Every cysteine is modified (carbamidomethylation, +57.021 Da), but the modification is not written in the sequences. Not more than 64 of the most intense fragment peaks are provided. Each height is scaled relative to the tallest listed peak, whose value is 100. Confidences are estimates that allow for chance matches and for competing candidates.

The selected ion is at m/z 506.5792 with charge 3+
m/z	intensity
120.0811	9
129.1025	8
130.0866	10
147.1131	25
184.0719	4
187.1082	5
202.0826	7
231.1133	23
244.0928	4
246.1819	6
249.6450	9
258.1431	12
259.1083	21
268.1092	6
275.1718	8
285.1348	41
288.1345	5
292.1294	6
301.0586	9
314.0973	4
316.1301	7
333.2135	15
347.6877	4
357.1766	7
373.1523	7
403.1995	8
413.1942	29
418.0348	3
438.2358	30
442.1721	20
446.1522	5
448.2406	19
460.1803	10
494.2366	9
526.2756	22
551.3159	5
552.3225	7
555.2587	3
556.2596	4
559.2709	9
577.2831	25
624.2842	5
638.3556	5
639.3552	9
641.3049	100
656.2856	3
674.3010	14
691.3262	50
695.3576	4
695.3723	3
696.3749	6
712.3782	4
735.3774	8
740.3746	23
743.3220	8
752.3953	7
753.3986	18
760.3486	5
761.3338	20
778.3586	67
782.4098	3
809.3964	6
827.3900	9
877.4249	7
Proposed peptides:
1) FHQLDVSNEDSVK (prob. 99%)
Modified residues: none
Molecular formula: C65H100N18O24
Calculated mass: 1516.7158 Da
Intensity explained: 65%
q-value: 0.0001
Source protein: Carbonyl reductase [NADPH] 3-like (LOC113494468, A0A7E5VJZ7)
Species: Trichoplusia ni
Observed mass: 1516.716 Da
Order taken from the database: F1-H2
What each peak is:
147.1131 y1 +K
246.1819 y2 +V
333.2135 y3 +S
448.2406 y4 +D
577.2831 y5 +E
691.3262 y6 +N
778.3586 y7 +S
877.4249 y8 +V
285.1348 b2 +FH
413.1942 b3 +Q
526.2756 b4 +L
641.3049 b5 +D
740.3746 b6 +V
129.1025 y1-H2O
130.0866 y1-NH3
559.2709 y5-H2O
674.3010 y6-NH3
760.3486 y7-H2O
761.3338 y7-NH3
624.2842 b5-NH3
809.3964 b7-H2O
712.3782 a6
184.0719 int SN-H2O
187.1082 int VS
202.0826 int SN
244.0928 int NE
357.1766 int QLD
446.1522 int SNED
494.2366 int HQLD
120.0811 immonium F

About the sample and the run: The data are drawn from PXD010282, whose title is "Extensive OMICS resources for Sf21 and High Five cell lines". The study's record names Spodoptera frugiperda and Trichoplusia ni. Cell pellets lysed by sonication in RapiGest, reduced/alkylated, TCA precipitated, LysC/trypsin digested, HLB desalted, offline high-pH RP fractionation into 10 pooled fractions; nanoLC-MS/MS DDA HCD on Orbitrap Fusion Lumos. Sample details: strain: High Five; material: cells; extract: tryptic peptides, high pH reversed-phase prefractionated; method: MaxQuant Andromeda peak list, HCD FTMS. The proteins were cleaved with trypsin. Fragment m/z values are singly charged equivalents where a charge could be assigned, and as recorded otherwise.